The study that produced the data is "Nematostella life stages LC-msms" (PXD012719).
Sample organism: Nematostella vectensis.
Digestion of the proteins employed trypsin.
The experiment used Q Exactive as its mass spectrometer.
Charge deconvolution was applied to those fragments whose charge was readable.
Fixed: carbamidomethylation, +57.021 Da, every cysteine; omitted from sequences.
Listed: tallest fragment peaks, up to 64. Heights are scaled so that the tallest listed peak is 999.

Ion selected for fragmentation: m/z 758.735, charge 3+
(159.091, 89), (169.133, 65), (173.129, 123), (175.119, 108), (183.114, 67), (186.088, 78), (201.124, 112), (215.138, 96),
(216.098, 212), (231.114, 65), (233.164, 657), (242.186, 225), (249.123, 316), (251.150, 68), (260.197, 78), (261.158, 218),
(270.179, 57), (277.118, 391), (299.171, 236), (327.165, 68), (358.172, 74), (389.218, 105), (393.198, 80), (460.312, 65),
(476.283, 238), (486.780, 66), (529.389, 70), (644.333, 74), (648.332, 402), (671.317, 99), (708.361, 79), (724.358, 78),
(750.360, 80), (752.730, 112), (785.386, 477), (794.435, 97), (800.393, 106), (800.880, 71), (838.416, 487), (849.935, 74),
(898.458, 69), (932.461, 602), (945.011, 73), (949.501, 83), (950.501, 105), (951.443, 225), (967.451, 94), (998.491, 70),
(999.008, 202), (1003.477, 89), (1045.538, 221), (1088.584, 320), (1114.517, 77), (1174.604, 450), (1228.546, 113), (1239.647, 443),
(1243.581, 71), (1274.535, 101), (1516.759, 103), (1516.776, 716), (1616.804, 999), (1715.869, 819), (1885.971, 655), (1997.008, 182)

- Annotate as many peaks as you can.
  y1 +R at 175.119; y4 +STI at 476.283; y6 +GD at 648.332; y7 +H at 785.386; y7(2+) at 393.198; y8 +F at 932.461; y9 +L at 1045.538; y10 +E at 1174.604; y11(2+) +I at 644.333; y14 +TNN at 1616.804; y15 +V at 1715.869; b2 +FL at 261.158; b3 +Q at 389.218; b17 at 1885.971; y14-NH3(2+) at 800.393; y15-NH3(2+) at 849.935; y18-NH3 at 1997.008; y18-NH3(2+) at 999.008; a2 at 233.164; parent-H2O(3+) at 752.730; int VT-CO at 173.129; int VT-H2O at 183.114; int QG at 186.088; int VT at 201.124; int TI at 215.138; int TN at 216.098; int GLV at 270.179; int LQG at 299.171

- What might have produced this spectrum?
  - FLQGLVTNNIELFHGDSTIR (0.99)

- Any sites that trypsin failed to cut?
  No missed cleavages.

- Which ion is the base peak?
  m/z 1616.804 corresponds to y14, i.e. the last 14 residues (TNNIELFHGDSTIR), charge 1+.

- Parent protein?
  CAF17 C-terminal domain-containing protein (NEMVEDRAFT_v1g205704, A7S2C9), residues 52 to 71.